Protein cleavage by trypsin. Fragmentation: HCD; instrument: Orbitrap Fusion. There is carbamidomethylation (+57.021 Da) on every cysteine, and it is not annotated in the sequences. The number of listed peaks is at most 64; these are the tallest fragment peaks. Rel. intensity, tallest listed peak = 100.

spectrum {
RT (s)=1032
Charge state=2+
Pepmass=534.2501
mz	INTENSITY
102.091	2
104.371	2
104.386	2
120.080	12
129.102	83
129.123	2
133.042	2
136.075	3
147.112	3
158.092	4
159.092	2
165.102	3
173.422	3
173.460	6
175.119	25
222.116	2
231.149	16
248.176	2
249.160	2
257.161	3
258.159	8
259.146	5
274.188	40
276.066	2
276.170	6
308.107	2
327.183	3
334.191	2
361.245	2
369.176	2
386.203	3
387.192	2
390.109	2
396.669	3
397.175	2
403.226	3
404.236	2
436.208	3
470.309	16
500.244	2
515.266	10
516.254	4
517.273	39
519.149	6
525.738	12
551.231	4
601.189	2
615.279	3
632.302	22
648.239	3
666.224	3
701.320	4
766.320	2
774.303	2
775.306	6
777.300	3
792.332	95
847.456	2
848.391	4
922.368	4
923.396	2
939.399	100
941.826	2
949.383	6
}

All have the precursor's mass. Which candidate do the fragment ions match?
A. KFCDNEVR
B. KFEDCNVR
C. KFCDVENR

Chosen: A (KFCDNEVR).

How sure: 99%
Interpreted peaks:
mz,ion
175.119,y_1 +R
274.188,y_2 +V
403.226,y_3 +E
517.273,y_4 +N
632.302,y_5 +D
792.332,y_6 +C
396.669,y_6++
939.399,y_7 +F
276.170,b_2 +KF
436.208,b_3 +C
551.231,b_4 +D
158.092,y_1-NH3
257.161,y_2-NH3
386.203,y_3-NH3
500.244,y_4-NH3
615.279,y_5-NH3
775.306,y_6-NH3
922.368,y_7-NH3
258.159,b_2-H2O
259.146,b_2-NH3
648.239,b_5-NH3
777.300,b_6-NH3
248.176,a_2
525.738,precursor-NH3++
276.066,CD internal
308.107,FC internal
390.109,CDN internal
519.149,CDNE internal
120.080,immonium F
133.042,immonium C(cam)